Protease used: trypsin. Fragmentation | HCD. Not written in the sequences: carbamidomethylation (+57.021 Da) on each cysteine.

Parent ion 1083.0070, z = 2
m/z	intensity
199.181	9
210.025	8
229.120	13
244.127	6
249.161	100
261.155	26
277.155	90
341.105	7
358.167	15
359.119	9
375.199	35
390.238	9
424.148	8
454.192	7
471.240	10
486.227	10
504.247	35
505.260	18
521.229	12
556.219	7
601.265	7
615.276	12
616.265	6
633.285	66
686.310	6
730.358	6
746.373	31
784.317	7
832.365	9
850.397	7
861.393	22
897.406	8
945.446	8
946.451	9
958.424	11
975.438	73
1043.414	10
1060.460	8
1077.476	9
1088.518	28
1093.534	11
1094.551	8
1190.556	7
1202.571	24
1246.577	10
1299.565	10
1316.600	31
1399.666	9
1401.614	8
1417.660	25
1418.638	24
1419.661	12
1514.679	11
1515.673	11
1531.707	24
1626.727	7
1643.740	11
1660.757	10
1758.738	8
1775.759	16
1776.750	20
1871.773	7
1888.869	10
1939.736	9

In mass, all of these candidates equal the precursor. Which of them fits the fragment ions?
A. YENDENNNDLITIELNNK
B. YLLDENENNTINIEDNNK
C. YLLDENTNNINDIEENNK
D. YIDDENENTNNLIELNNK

C, that is, YLLDENTNNINDIEENNK. Matched b and y ions stand at 2 for A, 10 for B, 21 for C and 4 for D.

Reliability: 0.99
Interpreted peaks: 261.155 -> y2; 375.199 -> y3; 504.247 -> y4; 633.285 -> y5; 746.373 -> y6; 861.393 -> y7; 975.438 -> y8; 1088.518 -> y9; 1202.571 -> y10; 1316.600 -> y11; 1417.660 -> y12; 1531.707 -> y13; 1660.757 -> y14; 1775.759 -> y15; 1888.869 -> y16; 277.155 -> b2; 390.238 -> b3; 505.260 -> b4; 1077.476 -> b9; 1190.556 -> b10; 1419.661 -> b12; 244.127 -> y2-17; 358.167 -> y3-17; 486.227 -> y4-18; 615.276 -> y5-18; 616.265 -> y5-17; 958.424 -> y8-17; 1299.565 -> y11-17; 1399.666 -> y12-18; 1514.679 -> y13-17; 1758.738 -> y15-17; 832.365 -> b7-17; 945.446 -> b8-18; 1060.460 -> b9-17; 1401.614 -> b12-18; 1515.673 -> b13-17; 1643.740 -> b14-18; 249.161 -> a2; 229.120 -> int LD; 359.119 -> int DEN; 946.451 -> b8-18+i; 1776.750 -> y15+i